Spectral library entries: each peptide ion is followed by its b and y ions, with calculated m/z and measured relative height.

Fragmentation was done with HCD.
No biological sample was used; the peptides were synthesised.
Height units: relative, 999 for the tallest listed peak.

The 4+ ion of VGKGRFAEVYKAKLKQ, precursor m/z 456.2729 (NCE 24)
147.076	122	y1
157.097	31	b2
249.661	10	b5^2
258.679	15	y4^2
275.171	11	y2
294.197	44	y5^2
358.245	28	y6^2
388.255	32	y3
423.235	38	b8^2
436.247	31	b12^3
439.777	13	y7^2
442.259	10	y11^3
472.769	46	b9^2
478.945	28	b13^3
489.311	16	y8^2
513.300	151	y13^3
516.350	39	y4
516.640	16	b14^3
553.832	11	y9^2
554.301	62	b10^2
555.998	201	y14^3
559.338	285	b15^3
575.005	999	y15^3
587.388	73	y5
618.348	33	b11^2
662.885	15	y11^2
715.482	17	y6
774.456	16	b14^2
845.463	14	b8
944.531	11	b9
1107.595	10	b10

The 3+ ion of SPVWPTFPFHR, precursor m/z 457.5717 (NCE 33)
156.593	9	y2^2
175.119	204	y1
185.092	166	b2
230.127	8	y3^2
278.653	372	y4^2
284.160	203	b3
312.178	178	y2
352.187	38	y5^2
402.711	8	y6^2
451.238	129	y7^2
459.246	285	y3
470.240	197	b4
544.277	24	y8^2
556.299	999	y4
567.293	25	b5
668.340	52	b6
703.367	161	y5
804.415	112	y6
815.409	18	b7
901.468	153	y7

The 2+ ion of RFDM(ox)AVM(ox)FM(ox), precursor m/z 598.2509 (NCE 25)
166.053	543	y1
304.177	16	b2
313.122	999	y2
319.142	11	b5^2
368.676	82	b6^2
419.204	52	b3
442.194	285	b7^2
460.157	456	y3
515.728	52	b8^2
559.225	55	y4
566.239	805	b4
630.263	30	y5
637.276	125	b5
736.345	665	b6
777.298	8	y6
883.380	853	b7
892.325	7	y7
1030.448	346	b8